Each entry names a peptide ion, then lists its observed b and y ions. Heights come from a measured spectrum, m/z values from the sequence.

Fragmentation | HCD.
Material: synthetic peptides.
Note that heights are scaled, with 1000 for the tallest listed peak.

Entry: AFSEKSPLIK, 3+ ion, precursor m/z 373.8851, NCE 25
147.113;262[y1]  187.144;14[y3 2+]  219.113;136[b2]
235.670;84[y4 2+]  260.197;119[y2]  279.186;17[y5 2+]
306.145;11[b3]  343.234;98[y6 2+]  373.281;63[y3]
374.187;3[b7 2+]  407.755;34[y7 2+]  435.187;6[b4]
451.271;1000[y8 2+]  470.334;162[y4]  487.271;3[b9 2+]
524.805;403[y9 2+]  557.366;187[y5]  563.282;7[b5]
650.314;18[b6]  685.461;187[y6]  814.503;28[y7]
860.451;5[b8]  901.535;18[y8]

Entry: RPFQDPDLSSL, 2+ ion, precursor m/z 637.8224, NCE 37
132.102;217[y1]  219.134;335[y2]  254.161;100[b2]
306.166;30[y3]  322.661;15[b5 2+]  371.188;16[b6 2+]
401.230;45[b3]  419.250;5[y4]  428.701;24[b7 2+]
485.243;12[b8 2+]  528.759;14[b9 2+]  529.288;112[b4]
631.330;5[y6]  644.315;791[b5]  741.368;18[b6]
856.395;1000[b7]  969.479;107[b8]  1021.484;9[y9]
1056.511;70[b9]  1143.543;18[b10]

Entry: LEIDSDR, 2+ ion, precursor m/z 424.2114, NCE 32
175.119;575[y1]  243.134;372[b2]  377.178;484[y3]
492.205;336[y4]  605.289;1000[y5]  734.332;363[y6]

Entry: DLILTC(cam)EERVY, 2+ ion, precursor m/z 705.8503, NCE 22
182.081;182[y1]  229.118;585[b2]  281.150;169[y2]
342.202;1000[b3]  428.187;15[y6 2+]  437.251;127[y3]
455.286;320[b4]  478.711;39[y7 2+]  535.253;197[y8 2+]
556.334;162[b5]  565.779;534[b9 2+]  566.293;303[y4]
591.795;359[y9 2+]  615.313;181[b10 2+]  648.337;16[y10 2+]
695.336;115[y5]  716.365;19[b6]  845.407;22[b7]
855.367;388[y6]  956.414;755[y7]  974.450;29[b8]
1069.498;640[y8]  1130.551;142[b9]  1182.582;79[y9]
1229.620;97[b10]

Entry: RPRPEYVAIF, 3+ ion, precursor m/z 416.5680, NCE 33
166.086;884[y1]  254.161;23[b2]  318.682;176[b5 2+]
400.214;277[b6 2+]  449.748;781[b7 2+]  485.267;1000[b8 2+]
541.809;68[b9 2+]  799.421;33[b6]  898.489;41[b7]
969.526;147[b8]

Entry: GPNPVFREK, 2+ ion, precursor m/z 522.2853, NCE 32
147.113;15[y1]  155.081;163[b2]  269.124;88[b3]
276.155;6[y2]  339.700;6[y5 2+]  366.177;11[b4]
388.227;209[y6 2+]  432.257;40[y3]  445.248;32[y7 2+]
449.233;6[b8 2+]  465.246;10[b5]  493.775;41[y8 2+]
579.325;142[y4]  612.314;7[b6]  678.393;93[y5]
768.415;10[b7]  775.446;1000[y6]  889.489;228[y7]
897.458;15[b8]